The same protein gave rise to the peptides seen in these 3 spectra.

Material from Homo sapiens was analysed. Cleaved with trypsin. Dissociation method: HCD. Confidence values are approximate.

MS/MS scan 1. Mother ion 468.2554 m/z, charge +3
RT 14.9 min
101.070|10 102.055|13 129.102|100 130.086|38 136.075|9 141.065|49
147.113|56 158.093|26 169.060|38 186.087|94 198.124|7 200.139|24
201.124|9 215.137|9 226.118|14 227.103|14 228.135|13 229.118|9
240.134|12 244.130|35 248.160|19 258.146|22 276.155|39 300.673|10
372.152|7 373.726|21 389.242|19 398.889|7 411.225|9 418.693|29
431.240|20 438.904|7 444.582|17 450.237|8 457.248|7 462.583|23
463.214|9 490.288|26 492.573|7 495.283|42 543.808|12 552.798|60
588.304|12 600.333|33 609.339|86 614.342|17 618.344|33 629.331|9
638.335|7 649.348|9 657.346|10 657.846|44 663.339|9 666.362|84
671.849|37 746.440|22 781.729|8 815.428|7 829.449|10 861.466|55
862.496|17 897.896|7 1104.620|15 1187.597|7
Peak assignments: 147.113 (y1), 276.155 (y2), 389.242 (y3), 490.288 (y4), 618.344 (y5), 746.440 (y6), 373.726 (y6++), 861.466 (y7), 431.240 (y7++), 495.283 (y8++), 552.798 (y9++), 609.339 (y10++), 666.362 (y11++), 186.087 (b2), 129.102 (y1-H2O), 130.086 (y1-NH3), 258.146 (y2-H2O), 600.333 (y5-H2O), 300.673 (y5-H2O++), 657.846 (y11-NH3++), 169.060 (b2-NH3), 158.093 (a2), 462.583 (prec-NH3+++), 200.139 (internal NL-CO), 201.124 (internal LD-CO), 215.137 (internal TL), 228.135 (internal NL), 229.118 (internal LD), 244.130 (internal DK), 101.070 (immonium Q), 102.055 (immonium E)
Candidate: ANLDKN[Deamidated]KQTLEK (very strong)

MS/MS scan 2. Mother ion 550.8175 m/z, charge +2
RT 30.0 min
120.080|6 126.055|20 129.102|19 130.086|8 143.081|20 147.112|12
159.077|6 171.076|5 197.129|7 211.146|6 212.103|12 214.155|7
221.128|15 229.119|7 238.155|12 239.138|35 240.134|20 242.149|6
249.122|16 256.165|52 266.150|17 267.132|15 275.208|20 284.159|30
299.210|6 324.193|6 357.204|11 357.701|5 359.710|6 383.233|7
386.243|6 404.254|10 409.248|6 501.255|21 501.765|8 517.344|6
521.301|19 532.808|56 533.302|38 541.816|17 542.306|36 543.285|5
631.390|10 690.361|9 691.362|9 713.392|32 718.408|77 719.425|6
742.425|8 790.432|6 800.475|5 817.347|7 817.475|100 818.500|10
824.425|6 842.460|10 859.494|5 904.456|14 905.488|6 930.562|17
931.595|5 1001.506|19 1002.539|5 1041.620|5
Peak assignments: 147.112 (y1), 275.208 (y2), 404.254 (y3), 517.344 (y4), 718.408 (y6), 359.710 (y6++), 817.475 (y7), 409.248 (y7++), 930.562 (y8), 171.076 (b1), 284.159 (b2), 383.233 (b3), 129.102 (y1-H2O), 130.086 (y1-NH3), 386.243 (y3-H2O), 266.150 (b2-H2O), 267.132 (b2-NH3), 143.081 (a1), 256.165 (a2), 541.816 (prec-H2O++), 542.306 (prec-NH3++)
Candidate: [Acetyl]-QLVSNLEKK (very strong)

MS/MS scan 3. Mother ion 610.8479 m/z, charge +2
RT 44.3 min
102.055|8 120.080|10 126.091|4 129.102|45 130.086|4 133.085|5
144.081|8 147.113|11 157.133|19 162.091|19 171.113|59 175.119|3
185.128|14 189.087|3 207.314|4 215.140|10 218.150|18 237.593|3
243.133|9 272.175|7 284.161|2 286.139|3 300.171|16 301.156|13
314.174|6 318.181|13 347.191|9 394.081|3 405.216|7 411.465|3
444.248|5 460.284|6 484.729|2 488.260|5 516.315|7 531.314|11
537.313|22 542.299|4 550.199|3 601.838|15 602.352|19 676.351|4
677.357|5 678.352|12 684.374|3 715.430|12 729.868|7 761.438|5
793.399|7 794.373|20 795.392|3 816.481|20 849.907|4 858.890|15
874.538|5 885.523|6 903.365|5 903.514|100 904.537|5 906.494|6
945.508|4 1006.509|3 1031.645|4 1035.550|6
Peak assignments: 147.113 (y1), 218.150 (y2), 347.191 (y3), 460.284 (y4), 531.314 (y5), 602.352 (y6), 715.430 (y7), 816.481 (y8), 903.514 (y9), 516.315 (y10++), 318.181 (b2), 405.216 (b3), 129.102 (y1-H2O), 130.086 (y1-NH3), 300.171 (b2-H2O), 301.156 (b2-NH3), 162.091 (a1), 601.838 (prec-H2O++), 157.133 (internal IA-CO), 185.128 (internal IA), 189.087 (internal ST), 215.140 (internal TI), 243.133 (internal LE), 102.055 (immonium E), 120.080 (immonium F)
Candidate: [Acetyl]-FKSTIAALEAK (strong)

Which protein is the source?
Myosin-11 (MYH11, P35749).